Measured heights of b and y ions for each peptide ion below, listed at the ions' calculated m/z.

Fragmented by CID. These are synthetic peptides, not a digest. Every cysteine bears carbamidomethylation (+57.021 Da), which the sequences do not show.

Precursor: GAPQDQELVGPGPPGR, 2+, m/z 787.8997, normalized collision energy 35
1. 426.246 ... 0.05 "y4"
2. 469.204 ... 0.03 "b5"
3. 580.320 ... 0.17 "y6"
4. 637.342 ... 0.55 "y7"
5. 723.870 ... 1.00 "y14^2"
6. 726.305 ... 0.02 "b7"
7. 736.410 ... 0.09 "y8"
8. 839.389 ... 0.04 "b8"
9. 849.494 ... 0.06 "y9"
10. 938.458 ... 0.33 "b9"
11. 978.537 ... 0.04 "y10"
12. 995.479 ... 0.10 "b10"
13. 1106.595 ... 0.05 "y11"
14. 1149.553 ... 0.05 "b12"
15. 1221.622 ... 0.03 "y12"

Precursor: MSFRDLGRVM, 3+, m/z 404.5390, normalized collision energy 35
1. 219.080 ... 0.02 "b2"
2. 375.684 ... 0.02 "b6^2"
3. 462.249 ... 0.05 "y4"
4. 497.269 ... 0.19 "y8^2"
5. 531.779 ... 0.03 "b9^2"
6. 540.785 ... 1.00 "y9^2"

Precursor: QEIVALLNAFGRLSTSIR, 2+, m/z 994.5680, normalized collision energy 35
1. 371.193 ... 0.12 "b3"
2. 375.235 ... 0.05 "y3"
3. 470.261 ... 0.05 "b4"
4. 476.283 ... 0.05 "y4"
5. 541.298 ... 0.08 "b5"
6. 554.317 ... 0.02 "y10^2"
7. 563.315 ... 0.10 "y5"
8. 611.339 ... 0.02 "y11^2"
9. 654.382 ... 0.05 "b6"
10. 656.872 ... 0.05 "b12^2"
11. 667.881 ... 0.02 "y12^2"
12. 676.399 ... 0.18 "y6"
13. 713.414 ... 0.05 "b13^2"
14. 724.423 ... 0.15 "y13^2"
15. 756.930 ... 0.05 "b14^2"
16. 759.941 ... 0.05 "y14^2"
17. 767.466 ... 0.08 "b7"
18. 807.454 ... 0.08 "b15^2"
19. 809.475 ... 0.12 "y15^2"
20. 832.500 ... 0.10 "y7"
21. 850.970 ... 0.18 "b16^2"
22. 866.017 ... 1.00 "y16^2"
23. 881.509 ... 0.12 "b8"
24. 889.521 ... 0.10 "y8"
25. 907.512 ... 0.02 "b17^2"
26. 930.539 ... 0.15 "y17^2"
27. 952.546 ... 0.12 "b9"
28. 1036.590 ... 0.05 "y9"
29. 1107.627 ... 0.05 "y10"
30. 1221.670 ... 0.05 "y11"
31. 1312.737 ... 0.10 "b12"
32. 1334.754 ... 0.05 "y12"
33. 1425.821 ... 0.05 "b13"
34. 1447.838 ... 0.05 "y13"
35. 1512.853 ... 0.05 "b14"
36. 1518.875 ... 0.02 "y14"
37. 1613.901 ... 0.02 "b15"
38. 1700.933 ... 0.05 "b16"
39. 1814.017 ... 0.18 "b17"

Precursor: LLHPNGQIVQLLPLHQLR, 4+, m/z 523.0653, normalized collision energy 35
1. 185.112 ... 0.02 "y4^3"
2. 364.234 ... 0.01 "b3"
3. 373.233 ... 0.09 "y9^3"
4. 380.709 ... 0.09 "b7^2"
5. 382.232 ... 0.18 "y6^2"
6. 406.256 ... 0.27 "y10^3"
7. 437.251 ... 0.28 "b8^2"
8. 438.774 ... 0.20 "y7^2"
9. 443.950 ... 0.06 "y11^3"
10. 486.785 ... 0.28 "b9^2"
11. 495.316 ... 0.23 "y8^2"
12. 505.644 ... 0.05 "y13^3"
13. 543.658 ... 0.01 "y14^3"
14. 550.814 ... 0.35 "b10^2"
15. 559.346 ... 1.00 "y9^2"
16. 576.009 ... 0.05 "y15^3"
17. 607.356 ... 0.11 "b11^2"
18. 608.880 ... 0.28 "y10^2"
19. 621.695 ... 0.02 "y16^3"
20. 632.352 ... 0.01 "b6"
21. 663.898 ... 0.06 "b12^2"
22. 665.422 ... 0.06 "y11^2"
23. 666.405 ... 0.07 "y5"
24. 760.410 ... 0.09 "b7"
25. 763.457 ... 0.04 "y6"
26. 873.494 ... 0.16 "b8"
27. 876.541 ... 0.01 "y7"
28. 972.562 ... 0.02 "b9"

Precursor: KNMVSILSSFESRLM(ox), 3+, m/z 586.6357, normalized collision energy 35
1. 166.053 ... 0.01 "y1"
2. 279.137 ... 0.12 "y2"
3. 326.160 ... 0.01 "y5^2"
4. 393.731 ... 0.05 "b7^2"
5. 399.694 ... 0.05 "y6^2"
6. 435.238 ... 0.08 "y3"
7. 437.247 ... 0.08 "b8^2"
8. 443.210 ... 0.05 "y7^2"
9. 473.254 ... 0.06 "b4"
10. 480.763 ... 0.03 "b9^2"
11. 486.726 ... 0.04 "y8^2"
12. 522.270 ... 0.20 "y4"
13. 543.268 ... 0.05 "y9^2"
14. 554.297 ... 0.11 "b10^2"
15. 560.286 ... 0.03 "b5"
16. 618.818 ... 0.14 "b11^2"
17. 643.326 ... 0.02 "y11^2"
18. 651.313 ... 0.24 "y5"
19. 662.334 ... 0.05 "b12^2"
20. 673.370 ... 0.07 "b6"
21. 692.861 ... 0.01 "y12^2"
22. 740.385 ... 0.66 "b13^2"
23. 758.381 ... 0.02 "y13^2"
24. 786.454 ... 0.07 "b7"
25. 796.927 ... 1.00 "b14^2"
26. 798.381 ... 0.28 "y6"
27. 815.402 ... 0.02 "y14^2"
28. 873.486 ... 0.04 "b8"
29. 885.413 ... 0.03 "y7"
30. 960.518 ... 0.02 "b9"
31. 972.445 ... 0.03 "y8"

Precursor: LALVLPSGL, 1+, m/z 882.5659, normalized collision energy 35
1. 276.155 ... 0.03 "y3"
2. 298.213 ... 0.11 "b3"
3. 373.208 ... 1.00 "y4"
4. 397.281 ... 0.38 "b4"
5. 486.292 ... 0.47 "y5"
6. 510.365 ... 0.97 "b5"
7. 585.361 ... 0.14 "y6"
8. 607.418 ... 0.13 "b6"
9. 694.450 ... 0.19 "b7"
10. 698.445 ... 0.16 "y7"
11. 751.471 ... 0.67 "b8"
12. 769.482 ... 0.14 "y8"

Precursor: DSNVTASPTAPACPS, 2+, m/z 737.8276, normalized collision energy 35
1. 317.109 ... 0.02 "b3"
2. 363.133 ... 0.05 "y3"
3. 416.178 ... 0.11 "b4"
4. 434.170 ... 0.01 "y4"
5. 517.225 ... 0.11 "b5"
6. 531.223 ... 0.56 "y5"
7. 588.262 ... 0.41 "b6"
8. 602.260 ... 0.12 "y6"
9. 675.294 ... 0.53 "b7"
10. 703.308 ... 0.03 "y7"
11. 800.361 ... 0.92 "y8"
12. 873.395 ... 0.07 "b9"
13. 887.393 ... 1.00 "y9"
14. 944.432 ... 0.55 "b10"
15. 958.430 ... 0.08 "y10"
16. 1041.485 ... 0.01 "b11"
17. 1059.478 ... 0.26 "y11"
18. 1112.522 ... 0.06 "b12"
19. 1272.552 ... 0.16 "b13"

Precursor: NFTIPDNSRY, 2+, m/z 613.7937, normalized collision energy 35
1. 262.119 ... 0.12 "b2"
2. 363.166 ... 0.07 "b3"
3. 376.172 ... 0.02 "y6^2"
4. 432.714 ... 0.02 "y7^2"
5. 476.250 ... 0.14 "b4"
6. 523.257 ... 0.05 "b9^2"
7. 539.257 ... 0.02 "y4"
8. 556.772 ... 0.02 "y9^2"
9. 751.337 ... 1.00 "y6"
10. 864.421 ... 0.10 "y7"
11. 965.469 ... 0.17 "y8"
12. 1045.506 ... 0.01 "b9"